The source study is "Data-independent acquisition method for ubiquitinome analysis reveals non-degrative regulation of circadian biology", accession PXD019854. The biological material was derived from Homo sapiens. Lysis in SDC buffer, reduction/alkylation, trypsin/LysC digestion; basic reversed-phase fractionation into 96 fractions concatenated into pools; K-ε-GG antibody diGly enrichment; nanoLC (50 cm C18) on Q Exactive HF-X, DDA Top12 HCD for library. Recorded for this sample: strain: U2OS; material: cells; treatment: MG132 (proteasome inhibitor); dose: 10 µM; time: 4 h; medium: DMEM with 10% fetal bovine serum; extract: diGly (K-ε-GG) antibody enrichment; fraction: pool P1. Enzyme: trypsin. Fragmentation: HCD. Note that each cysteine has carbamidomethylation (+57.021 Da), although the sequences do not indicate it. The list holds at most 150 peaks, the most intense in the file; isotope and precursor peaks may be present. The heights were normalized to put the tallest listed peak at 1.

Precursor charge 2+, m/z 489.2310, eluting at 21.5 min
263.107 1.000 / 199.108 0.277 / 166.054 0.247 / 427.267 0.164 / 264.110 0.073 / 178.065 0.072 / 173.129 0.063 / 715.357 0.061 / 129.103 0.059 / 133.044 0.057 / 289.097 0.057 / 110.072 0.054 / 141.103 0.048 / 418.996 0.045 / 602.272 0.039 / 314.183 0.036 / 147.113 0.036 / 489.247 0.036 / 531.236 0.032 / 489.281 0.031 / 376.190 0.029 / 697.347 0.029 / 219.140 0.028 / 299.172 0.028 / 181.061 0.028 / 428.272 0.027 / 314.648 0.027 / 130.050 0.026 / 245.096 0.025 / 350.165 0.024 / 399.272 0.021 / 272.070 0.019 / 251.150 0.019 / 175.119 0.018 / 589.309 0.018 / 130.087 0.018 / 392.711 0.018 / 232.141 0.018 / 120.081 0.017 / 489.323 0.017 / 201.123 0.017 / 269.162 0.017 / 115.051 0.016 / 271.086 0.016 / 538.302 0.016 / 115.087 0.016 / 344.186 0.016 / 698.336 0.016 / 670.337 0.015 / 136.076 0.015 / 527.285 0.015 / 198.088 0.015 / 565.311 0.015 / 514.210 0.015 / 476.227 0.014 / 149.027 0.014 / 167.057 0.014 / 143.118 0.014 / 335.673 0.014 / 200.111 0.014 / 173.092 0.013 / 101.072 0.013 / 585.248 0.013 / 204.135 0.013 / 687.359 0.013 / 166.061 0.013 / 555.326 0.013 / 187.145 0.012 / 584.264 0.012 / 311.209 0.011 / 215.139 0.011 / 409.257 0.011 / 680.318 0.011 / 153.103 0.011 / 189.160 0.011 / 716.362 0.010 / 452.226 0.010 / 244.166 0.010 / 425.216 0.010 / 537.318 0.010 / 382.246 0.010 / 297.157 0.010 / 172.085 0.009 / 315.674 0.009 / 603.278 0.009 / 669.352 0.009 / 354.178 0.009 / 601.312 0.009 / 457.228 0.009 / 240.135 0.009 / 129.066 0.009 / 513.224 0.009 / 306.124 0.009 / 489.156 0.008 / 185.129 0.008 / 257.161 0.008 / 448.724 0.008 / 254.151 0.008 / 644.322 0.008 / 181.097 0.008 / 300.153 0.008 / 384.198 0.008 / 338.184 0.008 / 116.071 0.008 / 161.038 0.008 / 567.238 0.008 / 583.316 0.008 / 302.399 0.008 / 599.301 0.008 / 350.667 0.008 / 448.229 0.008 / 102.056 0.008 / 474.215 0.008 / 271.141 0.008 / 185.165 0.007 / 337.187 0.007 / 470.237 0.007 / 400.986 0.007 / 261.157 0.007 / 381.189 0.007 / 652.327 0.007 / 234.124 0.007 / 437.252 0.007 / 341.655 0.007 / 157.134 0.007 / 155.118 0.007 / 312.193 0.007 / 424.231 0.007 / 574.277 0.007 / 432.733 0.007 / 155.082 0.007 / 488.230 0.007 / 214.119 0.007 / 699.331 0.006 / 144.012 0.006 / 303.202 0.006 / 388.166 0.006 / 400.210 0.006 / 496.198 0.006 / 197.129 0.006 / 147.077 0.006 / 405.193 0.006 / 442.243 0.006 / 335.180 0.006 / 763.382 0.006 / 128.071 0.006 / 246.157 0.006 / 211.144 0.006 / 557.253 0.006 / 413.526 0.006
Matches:
#1 CQK(+114.04)ALPM(+15.99) [secure, 99%]
Mods: a diglycine remnant of ubiquitin on K3 and oxidation on M7
Formula: C39H68N12O13S2
Theoretical neutral mass: 976.4470 Da
Error: +0.4 ppm
Intensity explained: 60%
Source protein: Nonsense-mediated mRNA decay factor SMG8 (SMG8, Q8ND04)
Residues: 500-506
Precursor neutral mass: 976.447 Da
Stretches of unproven order: C1-Q2
Explained peaks:
101.072 imm(Q)
102.056 y1-CH4SO
133.044 a1
157.134 internal AL-CO
166.054 y1
167.057 y1 iso1
185.129 internal AL
199.108 y2-CH4SO
200.111 y2-CH4SO iso1
211.144 internal LP
245.096 y2-H2O
263.107 y2
264.110 y2 iso1
271.086 b2-H2O
272.070 b2-NH3
289.097 b2
312.193 y3-CH4SO
314.183 internal K(+114.04)A
376.190 y3
427.267 internal K(+114.04)AL
428.272 internal K(+114.04)AL iso1
442.243 internal QK(+114.04)A
513.224 b3-H2O
514.210 b3-NH3
531.236 b3
555.326 internal QK(+114.04)AL
574.277 a4
584.264 b4-H2O
585.248 b4-NH3
602.272 b4
603.278 b4 iso1
687.359 a5
697.347 b5-H2O
698.336 b5-NH3
715.357 b5
716.362 b5 iso1